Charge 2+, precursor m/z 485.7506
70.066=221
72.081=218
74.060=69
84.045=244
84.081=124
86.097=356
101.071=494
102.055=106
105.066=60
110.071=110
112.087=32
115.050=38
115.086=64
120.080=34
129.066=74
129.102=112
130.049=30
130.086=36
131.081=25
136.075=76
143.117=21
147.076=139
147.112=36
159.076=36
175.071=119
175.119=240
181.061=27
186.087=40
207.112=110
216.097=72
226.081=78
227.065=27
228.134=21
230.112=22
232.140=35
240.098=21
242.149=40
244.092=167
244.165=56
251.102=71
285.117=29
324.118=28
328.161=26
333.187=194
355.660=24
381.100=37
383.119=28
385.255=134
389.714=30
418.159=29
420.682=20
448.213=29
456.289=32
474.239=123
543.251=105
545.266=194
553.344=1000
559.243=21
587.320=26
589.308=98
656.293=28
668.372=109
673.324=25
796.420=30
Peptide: SSQDPAPIR [99%]
Chemical formula: C40H67N13O15
Mass error: -1.3 ppm
Bonds covered: 6 of 8
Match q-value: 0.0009
Protein match: Propionyl-CoA carboxylase beta chain, mitochondrial (Pccb, Q99MN9)
Protein positions: 283-291
Measured neutral mass: 969.487 Da
Order not shown by the fragments: P7-I8
Peaks accounted for: 70.07 = immonium P; 84.05 = immonium Q-NH3; 86.10 = immonium L/I; 101.07 = immonium Q; 112.09 = immonium R-NH3; 147.08 = a2; 175.07 = b2; 175.12 = y1; 285.12 = b3-H2O; 385.26 = y3; 389.71 = y7-H2O^2+; 418.16 = b4; 456.29 = y4; 553.34 = y5; 668.37 = y6

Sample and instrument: The sample material stems from Mus musculus. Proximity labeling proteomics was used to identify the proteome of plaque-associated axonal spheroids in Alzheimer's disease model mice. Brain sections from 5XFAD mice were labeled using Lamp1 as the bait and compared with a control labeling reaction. Peptides were generated by digestion with trypsin. MS2 spectra: HCD, acquired on Q Exactive.